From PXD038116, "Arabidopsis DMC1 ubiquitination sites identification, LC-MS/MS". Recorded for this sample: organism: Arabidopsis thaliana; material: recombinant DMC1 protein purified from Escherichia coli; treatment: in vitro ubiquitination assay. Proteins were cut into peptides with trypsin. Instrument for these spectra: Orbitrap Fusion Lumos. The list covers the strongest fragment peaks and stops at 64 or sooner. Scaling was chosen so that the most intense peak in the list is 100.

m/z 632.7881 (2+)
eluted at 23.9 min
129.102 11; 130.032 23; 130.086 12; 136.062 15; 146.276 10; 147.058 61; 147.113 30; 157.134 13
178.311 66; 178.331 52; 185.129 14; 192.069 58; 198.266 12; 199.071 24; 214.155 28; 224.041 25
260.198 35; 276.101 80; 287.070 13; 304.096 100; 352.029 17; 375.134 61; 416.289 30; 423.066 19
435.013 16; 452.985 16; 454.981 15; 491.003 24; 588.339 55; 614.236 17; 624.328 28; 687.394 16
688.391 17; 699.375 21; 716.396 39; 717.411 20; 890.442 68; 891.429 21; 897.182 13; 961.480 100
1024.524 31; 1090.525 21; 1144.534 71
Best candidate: C[+71.0371]EAC[+71.0371]QGDGVIK
Confidence in the match: 0.99
Intensity explained: 51%; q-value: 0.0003; Precursor neutral mass: 1263.562 Da; Stretches of unproven order: G6-D7, G8-V9
Ions assigned:
961.480 y9
304.096 b2
276.101 a2
890.442 y8
147.058 a1
375.134 b3
588.339 y6
716.396 y7
260.198 y2
147.113 y1
416.289 y4
699.375 y7-NH3
1090.525 y10
130.086 y1-NH3
129.102 y1-H2O